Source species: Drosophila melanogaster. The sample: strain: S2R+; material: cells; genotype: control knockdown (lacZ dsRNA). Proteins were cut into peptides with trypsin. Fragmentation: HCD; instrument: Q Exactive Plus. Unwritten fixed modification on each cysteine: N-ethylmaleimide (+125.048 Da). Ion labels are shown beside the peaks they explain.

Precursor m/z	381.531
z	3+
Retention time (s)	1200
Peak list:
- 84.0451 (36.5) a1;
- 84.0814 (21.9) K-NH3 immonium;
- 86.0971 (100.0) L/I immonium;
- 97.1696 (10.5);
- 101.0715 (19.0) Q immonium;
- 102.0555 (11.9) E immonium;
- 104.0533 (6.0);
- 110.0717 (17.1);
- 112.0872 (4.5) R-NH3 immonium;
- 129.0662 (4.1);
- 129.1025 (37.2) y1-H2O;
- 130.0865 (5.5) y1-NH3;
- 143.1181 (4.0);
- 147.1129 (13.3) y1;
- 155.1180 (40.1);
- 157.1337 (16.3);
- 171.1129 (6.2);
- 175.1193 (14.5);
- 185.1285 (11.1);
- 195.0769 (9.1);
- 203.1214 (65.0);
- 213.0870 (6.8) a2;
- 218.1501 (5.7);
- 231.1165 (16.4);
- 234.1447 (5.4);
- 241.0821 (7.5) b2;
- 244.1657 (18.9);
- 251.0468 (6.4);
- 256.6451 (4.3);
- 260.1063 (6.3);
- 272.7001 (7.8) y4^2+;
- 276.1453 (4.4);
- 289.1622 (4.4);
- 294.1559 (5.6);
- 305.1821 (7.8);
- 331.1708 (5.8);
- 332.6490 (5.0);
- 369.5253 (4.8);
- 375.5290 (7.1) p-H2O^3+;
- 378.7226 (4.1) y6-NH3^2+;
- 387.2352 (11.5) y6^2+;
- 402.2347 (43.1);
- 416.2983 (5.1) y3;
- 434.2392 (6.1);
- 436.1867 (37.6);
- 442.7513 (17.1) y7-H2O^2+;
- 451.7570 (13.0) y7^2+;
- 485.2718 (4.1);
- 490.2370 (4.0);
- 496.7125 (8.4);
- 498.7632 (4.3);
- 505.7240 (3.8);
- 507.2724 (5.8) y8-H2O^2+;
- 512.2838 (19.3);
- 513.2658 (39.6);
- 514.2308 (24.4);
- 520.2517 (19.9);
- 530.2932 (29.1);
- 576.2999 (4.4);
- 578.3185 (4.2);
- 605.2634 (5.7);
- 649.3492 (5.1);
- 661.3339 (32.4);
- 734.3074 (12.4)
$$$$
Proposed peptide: [-17.0265]-QEENDKLRK
ID confidence: 98%
Not ruled out: none close
Modified residues: cyclisation to pyroglutamate on the N-terminus; Elemental formula: C47H79N15O18; Calculated monoisotopic mass: 1141.5728 Da; Matched intensity: 35%; Bonds covered: 5 of 8; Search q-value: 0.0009; Organism: Drosophila melanogaster; Measured neutral mass: 1141.571 Da; Order not shown by the fragments: Q1-E2, N4-D5, L7-R8
Further peaks fit a co-eluting peptide: VMQPSAK, 2+, precursor 380.70. Ions: y2 218.1501, b2 231.1165, y3 305.1821, y4 402.2347, y5 530.2932, y6 661.3339